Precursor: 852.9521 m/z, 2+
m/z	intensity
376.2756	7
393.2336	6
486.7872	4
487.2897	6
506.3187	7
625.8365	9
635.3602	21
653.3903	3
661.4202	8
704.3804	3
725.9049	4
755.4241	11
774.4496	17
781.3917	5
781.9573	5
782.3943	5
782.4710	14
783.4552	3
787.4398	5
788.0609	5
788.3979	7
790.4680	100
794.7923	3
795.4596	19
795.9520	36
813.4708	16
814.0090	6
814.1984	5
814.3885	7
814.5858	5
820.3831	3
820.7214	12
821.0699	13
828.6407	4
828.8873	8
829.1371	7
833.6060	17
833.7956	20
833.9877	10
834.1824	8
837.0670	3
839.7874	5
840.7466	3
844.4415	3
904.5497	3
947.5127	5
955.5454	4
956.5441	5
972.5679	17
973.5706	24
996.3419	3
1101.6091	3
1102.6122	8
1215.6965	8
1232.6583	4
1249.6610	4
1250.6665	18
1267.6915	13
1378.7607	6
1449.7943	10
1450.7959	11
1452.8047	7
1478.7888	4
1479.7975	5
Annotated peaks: 376.28 (y1), 393.23 (b1), 486.79 (y6-H3PO4^2), 506.32 (b2), 635.36 (b3), 661.42 (y3), 704.38 (b4-H3PO4), 790.47 (y4), 844.44 (p-NH3^2), 972.57 (y6-H3PO4), 1101.61 (y7-H3PO4), 1102.61 (b7-H3PO4)
Ranking:
1) (+229.16)-YIES(+79.97)LEREK(+229.16) (almost certain, 99%)
Modified residues: a TMT 6/10/11-plex tag on the N-terminus, phosphorylation on S4 and a TMT 6/10/11-plex tag on K9; Molecular formula: C67[13C]8H124N15[15N]2O25P; Precursor mass error: -0.3 ppm; Bond coverage: 6 of 8; Taxon: Plasmodium falciparum; Measured neutral mass: 1703.890 Da; Stretches of unproven order: S4-L5, R7-E8

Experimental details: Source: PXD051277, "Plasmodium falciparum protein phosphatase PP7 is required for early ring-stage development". The sample analysed here came from Plasmodium falciparum 3D7. Experimental condition: strain: 3D7 DiCre PP7-HA:loxP; material: schizonts (saponin-lysed parasite pellet); medium: RPMI 1640 with Albumax II in human erythrocytes; extract: SMOAC phosphopeptide enrichment, basic reversed-phase fractionation; tmt channels: vehicle (DMSO) vs rapamycin-induced PP7 disruption, 5 each; fraction: fraction 4. Cleaved with trypsin. Data were collected with CID fragmentation on Orbitrap Eclipse.